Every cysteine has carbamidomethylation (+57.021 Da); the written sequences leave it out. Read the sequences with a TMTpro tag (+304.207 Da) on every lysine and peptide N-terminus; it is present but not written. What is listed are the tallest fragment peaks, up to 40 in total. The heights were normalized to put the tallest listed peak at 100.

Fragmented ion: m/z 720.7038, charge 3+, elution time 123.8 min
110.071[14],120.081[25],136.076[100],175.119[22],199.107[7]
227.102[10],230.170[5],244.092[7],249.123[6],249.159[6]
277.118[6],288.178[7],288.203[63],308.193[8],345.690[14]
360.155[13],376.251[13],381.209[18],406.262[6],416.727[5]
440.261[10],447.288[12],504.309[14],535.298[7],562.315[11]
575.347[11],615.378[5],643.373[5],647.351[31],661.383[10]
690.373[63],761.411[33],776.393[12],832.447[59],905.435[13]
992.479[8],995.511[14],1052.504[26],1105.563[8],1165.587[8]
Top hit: AAGADAAYIFEEPFDIR - 99%
Mods: only the fixed ones
Error: +1.7 ppm
Matched intensity: 79%
Bonds covered: 14 of 16
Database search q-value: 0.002
Protein's organism: Homo sapiens
Termini: one end was not made by the enzyme
Order not fixed by the main ion series: P13-D15
Fragment assignments:
110.071[14] <unknown>,120.081[25] <Imm-F>,136.076[100] <Imm-Y>,175.119[22] <y1>,199.107[7] <internal EP-CO>
227.102[10] <internal EP>,230.170[5] <unknown>,244.092[7] <internal GAD>,249.123[6] <internal FE-CO>,249.159[6] <unknown>
277.118[6] <internal FE>,288.178[7] <unknown>,288.203[63] <y2>,308.193[8] <unknown>,345.690[14] <unknown>
360.155[13] <internal PFD>,376.251[13] <b1>,381.209[18] <unknown>,406.262[6] <unknown>,416.727[5] <unknown>
440.261[10] <unknown>,447.288[12] <b2>,504.309[14] <b3>,535.298[7] <unknown>,562.315[11] <unknown>
575.347[11] <b4>,615.378[5] <unknown>,643.373[5] <unknown>,647.351[31] <y5>,661.383[10] <unknown>
690.373[63] <b5>,761.411[33] <b6>,776.393[12] <y6>,832.447[59] <b7>,905.435[13] <y7>
992.479[8] <unknown>,995.511[14] <b8>,1052.504[26] <y8>,1105.563[8] <unknown>,1165.587[8] <y9>

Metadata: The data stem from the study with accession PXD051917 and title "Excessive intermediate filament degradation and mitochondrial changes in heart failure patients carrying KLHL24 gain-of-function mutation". In terms of species, the sample is from Homo sapiens. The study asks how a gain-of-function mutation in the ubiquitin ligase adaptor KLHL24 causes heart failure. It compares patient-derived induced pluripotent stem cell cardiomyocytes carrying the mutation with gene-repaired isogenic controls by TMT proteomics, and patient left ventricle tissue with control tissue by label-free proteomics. Peptides were generated by digestion with trypsin. Instrument used: Orbitrap Exploris 480. Fragmentation used: HCD.